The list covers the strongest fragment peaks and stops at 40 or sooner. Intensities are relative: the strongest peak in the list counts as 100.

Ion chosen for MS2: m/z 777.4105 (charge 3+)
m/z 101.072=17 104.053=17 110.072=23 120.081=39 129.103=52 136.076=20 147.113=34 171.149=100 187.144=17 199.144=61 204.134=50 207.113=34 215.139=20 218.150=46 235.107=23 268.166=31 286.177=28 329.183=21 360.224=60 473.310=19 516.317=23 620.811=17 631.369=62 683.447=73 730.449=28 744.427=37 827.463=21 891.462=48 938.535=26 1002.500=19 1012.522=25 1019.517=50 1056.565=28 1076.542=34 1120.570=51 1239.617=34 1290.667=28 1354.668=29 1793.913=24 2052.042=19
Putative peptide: KLNTLLPTGMNAGC(cam)EVSAIGVGK
Confidence: high
Molecular formula: C99H172N28O32S2; Calculated monoisotopic mass: 2329.2134 Da; Cleavages seen: 9 of 22; Protein: Ubiquitin-like 1-activating enzyme E1A (Tb09.211.3610, Q38DE8); Location: 1116-1138; Residues the ladder does not order: K1-L6, P7-A12, C14-E15, S17-A18, G20-V21
Annotation:
m/z 101.072=17 [n/a] 104.053=17 [imm(M)] 110.072=23 [n/a] 120.081=39 [n/a] 129.103=52 [y1-18] 136.076=20 [n/a] 147.113=34 [y1] 171.149=100 [n/a] 187.144=17 [n/a] 199.144=61 [n/a] 204.134=50 [y2] 207.113=34 [n/a] 215.139=20 [n/a] 218.150=46 [n/a] 235.107=23 [n/a] 268.166=31 [n/a] 286.177=28 [y3-17] 329.183=21 [int(LNT)] 360.224=60 [y4] 473.310=19 [y5] 516.317=23 [n/a] 620.811=17 [n/a] 631.369=62 [y7] 683.447=73 [b6] 730.449=28 [y8] 744.427=37 [n/a] 827.463=21 [n/a] 891.462=48 [n/a] 938.535=26 [n/a] 1002.500=19 [y10-17] 1012.522=25 [n/a] 1019.517=50 [y10] 1056.565=28 [n/a] 1076.542=34 [y11] 1120.570=51 [n/a] 1239.617=34 [n/a] 1290.667=28 [n/a] 1354.668=29 [n/a] 1793.913=24 [n/a] 2052.042=19 [n/a]

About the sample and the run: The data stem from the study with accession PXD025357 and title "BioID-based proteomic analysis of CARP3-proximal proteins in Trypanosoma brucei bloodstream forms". The specimen is from Trypanosoma brucei. Cleaved with trypsin. The instrument in this experiment was Q Exactive. Note that fragments of known charge are reported as if singly charged.